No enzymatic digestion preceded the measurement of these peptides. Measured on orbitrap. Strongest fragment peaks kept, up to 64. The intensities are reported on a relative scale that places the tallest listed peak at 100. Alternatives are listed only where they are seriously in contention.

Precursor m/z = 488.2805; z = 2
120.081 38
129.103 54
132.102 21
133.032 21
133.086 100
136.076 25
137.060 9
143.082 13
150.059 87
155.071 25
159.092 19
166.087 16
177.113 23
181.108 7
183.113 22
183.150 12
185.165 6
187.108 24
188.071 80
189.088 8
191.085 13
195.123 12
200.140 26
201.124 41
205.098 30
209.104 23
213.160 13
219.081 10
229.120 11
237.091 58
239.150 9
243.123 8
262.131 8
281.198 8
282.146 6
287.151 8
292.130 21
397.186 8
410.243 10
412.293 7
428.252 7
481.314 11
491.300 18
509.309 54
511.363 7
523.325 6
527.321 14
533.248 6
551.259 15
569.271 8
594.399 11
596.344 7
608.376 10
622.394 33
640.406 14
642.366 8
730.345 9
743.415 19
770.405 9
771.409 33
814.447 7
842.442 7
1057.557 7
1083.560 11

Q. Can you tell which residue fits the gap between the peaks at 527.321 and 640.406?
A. Delta = 113.085; match: leucine or isoleucine (L/I) (residue mass 113.084).

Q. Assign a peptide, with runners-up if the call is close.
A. EVAKVIVSM
Match confidence: 99%

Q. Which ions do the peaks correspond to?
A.
y(1)	150.059
a(2)	201.124
y(2)-H2O	219.081
b(2)	229.120
y(2)	237.091
b(3)-H2O	282.146
b(4)-H2O	410.243
int AKVI	412.293
b(4)	428.252
b(5)-H2O	509.309
b(5)	527.321
b(6)-H2O	622.394
b(6)	640.406

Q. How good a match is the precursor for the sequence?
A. The expected m/z is 488.2808, making the error -0.6 ppm.